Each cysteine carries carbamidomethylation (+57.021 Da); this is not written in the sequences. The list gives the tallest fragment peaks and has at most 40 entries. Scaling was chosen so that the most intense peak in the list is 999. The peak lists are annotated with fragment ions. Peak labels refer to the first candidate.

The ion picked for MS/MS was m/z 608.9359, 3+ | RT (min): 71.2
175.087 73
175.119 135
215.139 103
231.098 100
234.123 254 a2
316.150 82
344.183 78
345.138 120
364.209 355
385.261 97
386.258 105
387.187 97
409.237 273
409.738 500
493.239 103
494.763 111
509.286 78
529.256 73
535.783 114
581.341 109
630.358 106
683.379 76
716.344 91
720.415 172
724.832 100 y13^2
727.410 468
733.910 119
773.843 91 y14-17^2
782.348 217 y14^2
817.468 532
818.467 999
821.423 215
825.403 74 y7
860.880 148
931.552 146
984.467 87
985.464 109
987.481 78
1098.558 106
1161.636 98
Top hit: NFDNGDSHLDSSEFLK, low
Observed mass: 1823.786 Da

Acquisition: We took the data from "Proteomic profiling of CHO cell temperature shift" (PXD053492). Derived from Cricetulus griseus. Sample conditions: strain: CHO-K1 (monoclonal antibody producing); material: cells; medium: SFM-II; treatment: 37 °C (no shift). Digestion was done with trypsin. Precursors were fragmented using HCD; instrument: Orbitrap Eclipse.